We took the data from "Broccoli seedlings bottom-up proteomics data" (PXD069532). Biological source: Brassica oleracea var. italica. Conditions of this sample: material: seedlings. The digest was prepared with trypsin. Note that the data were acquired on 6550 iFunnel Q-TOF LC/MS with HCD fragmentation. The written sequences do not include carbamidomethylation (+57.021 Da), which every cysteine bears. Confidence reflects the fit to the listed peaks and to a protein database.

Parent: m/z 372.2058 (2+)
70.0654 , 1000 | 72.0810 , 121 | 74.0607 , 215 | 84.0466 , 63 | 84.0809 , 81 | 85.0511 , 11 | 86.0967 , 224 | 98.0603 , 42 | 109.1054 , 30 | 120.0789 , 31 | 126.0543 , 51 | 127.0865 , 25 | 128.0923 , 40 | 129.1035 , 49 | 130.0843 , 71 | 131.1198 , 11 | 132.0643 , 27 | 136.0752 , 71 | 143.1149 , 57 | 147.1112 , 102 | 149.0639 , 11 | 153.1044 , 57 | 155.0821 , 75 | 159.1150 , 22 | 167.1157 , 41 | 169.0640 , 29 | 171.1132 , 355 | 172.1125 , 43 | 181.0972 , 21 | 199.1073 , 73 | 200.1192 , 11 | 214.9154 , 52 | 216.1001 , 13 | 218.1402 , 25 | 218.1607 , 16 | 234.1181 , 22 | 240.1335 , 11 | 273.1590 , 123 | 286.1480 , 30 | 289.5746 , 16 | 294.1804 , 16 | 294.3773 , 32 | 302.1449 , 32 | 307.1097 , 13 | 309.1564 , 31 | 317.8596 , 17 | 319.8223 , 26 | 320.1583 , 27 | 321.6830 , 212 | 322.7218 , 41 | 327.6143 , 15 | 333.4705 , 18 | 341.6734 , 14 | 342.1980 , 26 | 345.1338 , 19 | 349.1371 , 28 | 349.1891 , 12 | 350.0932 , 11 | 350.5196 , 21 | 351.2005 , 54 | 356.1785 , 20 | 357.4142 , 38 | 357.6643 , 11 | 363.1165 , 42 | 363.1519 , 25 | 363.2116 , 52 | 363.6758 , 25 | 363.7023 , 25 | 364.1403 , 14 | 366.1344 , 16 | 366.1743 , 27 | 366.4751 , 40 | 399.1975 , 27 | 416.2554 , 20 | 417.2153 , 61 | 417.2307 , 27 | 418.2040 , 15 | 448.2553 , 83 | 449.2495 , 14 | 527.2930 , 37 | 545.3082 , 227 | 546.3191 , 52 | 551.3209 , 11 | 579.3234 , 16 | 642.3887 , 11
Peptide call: TPPPGFK
Reliability: confident, 99%
Alternative assignments: none found
Modified residues: none | Calculated mass: 742.4014 Da | Precursor mass error: -5.8 ppm | Matched intensity: 57% | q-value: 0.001 | Protein match: Hydrophobic seed protein domain-containing protein (BOLC3T17497H, A0A3P6AWC6) | Protein positions: 275-281 | Neutral mass: 742.397 Da | Stretches of unproven order: none
Assigned peaks: 147.1112 [y1], 294.1804 [y2], 351.2005 [y3], 448.2553 [y4], 545.3082 [y5], 273.1590 [y5 2+], 321.6830 [y6 2+], 199.1073 [b2], 129.1035 [y1-H2O], 130.0843 [y1-NH3], 181.0972 [b2-H2O], 74.0607 [a1], 171.1132 [a2], 127.0865 [PG-CO internal], 155.0821 [PG internal], 349.1891 [PPPG internal], 70.0654 [Imm-P], 84.0809 [Imm-K-NH3], 120.0789 [Imm-F]